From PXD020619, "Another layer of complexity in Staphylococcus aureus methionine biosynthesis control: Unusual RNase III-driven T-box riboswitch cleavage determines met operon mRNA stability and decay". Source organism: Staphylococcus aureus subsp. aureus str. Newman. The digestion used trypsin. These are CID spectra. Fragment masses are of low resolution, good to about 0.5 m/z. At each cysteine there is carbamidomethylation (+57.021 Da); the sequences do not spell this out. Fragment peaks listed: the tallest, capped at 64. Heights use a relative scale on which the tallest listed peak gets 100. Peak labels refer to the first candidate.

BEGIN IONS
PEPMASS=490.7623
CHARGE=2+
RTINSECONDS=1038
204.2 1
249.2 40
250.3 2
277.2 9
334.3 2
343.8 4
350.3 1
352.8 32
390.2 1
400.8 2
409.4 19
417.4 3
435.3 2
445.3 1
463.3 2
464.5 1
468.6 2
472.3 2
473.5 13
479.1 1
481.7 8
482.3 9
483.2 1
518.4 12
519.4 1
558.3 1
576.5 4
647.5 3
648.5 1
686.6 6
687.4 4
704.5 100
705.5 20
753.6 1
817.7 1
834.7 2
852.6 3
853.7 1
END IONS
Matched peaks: y3 +NRK = 417.4, y4 +T = 518.4, y5 +E = 647.5, y6 +G = 704.5, y6++ = 352.8, y7++ +I = 409.4, b2 +YI = 277.2, b3 +G = 334.3, b4 +E = 463.3, b7 +TNR = 834.7, y6-H2O = 686.6, y6-H2O++ = 343.8, a2 = 249.2, precursor-H2O++ = 481.7, y4 M+1 = 519.4, y5 M+1 = 648.5, y6 M+1 = 705.5
Rank 1: YIGETNRK
Conf.: confident, 99%
Monoisotopic mass: 979.5087 Da | Precursor error: +1.4 ppm | Matched intensity: 83% | Backbone bonds with an ion: 6 of 7 | Protein match: Citrate synthase (citZ, A0A0H3K8Z0) | Position in protein: 358-365 | Species: Staphylococcus aureus | Measured neutral mass: 979.510 Da